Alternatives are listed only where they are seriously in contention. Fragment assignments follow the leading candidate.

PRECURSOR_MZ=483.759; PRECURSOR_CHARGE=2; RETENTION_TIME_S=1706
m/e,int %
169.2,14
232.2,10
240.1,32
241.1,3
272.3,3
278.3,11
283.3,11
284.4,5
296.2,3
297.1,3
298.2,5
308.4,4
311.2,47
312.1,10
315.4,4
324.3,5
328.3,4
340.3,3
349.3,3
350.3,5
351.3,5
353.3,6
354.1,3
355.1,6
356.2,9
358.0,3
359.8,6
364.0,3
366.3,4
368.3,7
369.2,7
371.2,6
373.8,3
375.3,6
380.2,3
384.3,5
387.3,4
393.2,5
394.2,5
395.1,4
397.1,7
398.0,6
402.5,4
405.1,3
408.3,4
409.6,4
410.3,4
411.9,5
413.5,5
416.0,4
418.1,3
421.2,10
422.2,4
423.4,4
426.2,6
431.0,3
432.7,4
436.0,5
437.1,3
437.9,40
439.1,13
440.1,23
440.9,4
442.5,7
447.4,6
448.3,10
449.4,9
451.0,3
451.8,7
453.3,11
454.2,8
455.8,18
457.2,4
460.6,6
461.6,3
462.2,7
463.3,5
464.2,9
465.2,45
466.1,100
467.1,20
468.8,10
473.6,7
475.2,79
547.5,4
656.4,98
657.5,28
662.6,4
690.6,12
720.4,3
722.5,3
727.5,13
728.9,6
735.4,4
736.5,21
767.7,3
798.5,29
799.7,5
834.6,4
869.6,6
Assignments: 232.2 (y2), 656.4 (y7), 727.5 (y8), 798.5 (y9), 169.2 (b2), 240.1 (b3), 311.2 (b4), 408.3 (b5), 735.4 (b9), 283.3 (a4), 475.2 (parent-H2O 2+), 657.5 (y7 isotope), 799.7 (y9 isotope)
Possible peptides:
#1 PAAAPAQAGGR - high, 99%
Formula: C40H67N15O13; Theoretical neutral mass: 965.5043 Da; Backbone bonds with an ion: 5 of 10; Protein: Acetyltransferase component of pyruvate dehydrogenase complex (pdhC, Q1D8Y6); Position in protein: 229-239

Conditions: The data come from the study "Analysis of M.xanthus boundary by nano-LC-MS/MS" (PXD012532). Species of origin: Myxococcus xanthus DK 1622. The sample: strain: DK1622; material: colony cells from interaction zone; medium: CTT agar (1.5%); pairing: wild type with wild type (non-boundary); genotype: wild type. Digest: trypsin. Fragmentation by CID; spectra measured on LTQ Orbitrap Velos. The fragment scans are low resolution (about ±0.5 m/z).